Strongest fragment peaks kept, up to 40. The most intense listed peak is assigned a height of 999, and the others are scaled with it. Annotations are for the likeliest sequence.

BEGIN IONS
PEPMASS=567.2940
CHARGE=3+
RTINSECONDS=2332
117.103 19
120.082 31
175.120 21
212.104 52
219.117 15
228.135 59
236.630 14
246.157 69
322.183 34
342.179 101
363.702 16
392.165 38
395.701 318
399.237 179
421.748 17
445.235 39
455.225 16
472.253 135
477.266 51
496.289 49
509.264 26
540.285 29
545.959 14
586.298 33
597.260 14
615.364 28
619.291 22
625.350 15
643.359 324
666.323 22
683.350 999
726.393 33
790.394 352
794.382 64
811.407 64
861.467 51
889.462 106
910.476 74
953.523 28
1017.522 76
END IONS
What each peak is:
120.082	Imm-F
175.120	y1
212.104	PN internal
228.135	VQ internal
236.630	y4++
246.157	y2
322.183	b5++
342.179	y6++
392.165	PFM[Oxidation] internal
395.701	b6++
399.237	b3
445.235	b7++
455.225	y4-NH3
472.253	y4
496.289	b4
509.264	b8++
545.959	prec-CH4SO+++
586.298	y5
615.364	a5
619.291	PFM[Oxidation]VQ internal
625.350	b5-H2O
643.359	b5
666.323	y6-NH3
683.350	y6
726.393	b6-CH4SO
790.394	b6
794.382	y7-NH3
811.407	y7
861.467	a7
889.462	b7
910.476	y8
953.523	b8-CH4SO
1017.522	b8
Proposed sequence: RLEPFM[Oxidation]VQPNPEAR (prob. 0.99)
Modified residues: oxidation on M6
Precursor error: +5.3 ppm
Explained intensity: 96%
Taxon: Homo sapiens
Observed mass: 1698.860 Da
Order not shown by the fragments: R1-E3, P11-E12

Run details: Species of origin: Homo sapiens. Cleaved with trypsin. Fragmentation technique: HCD.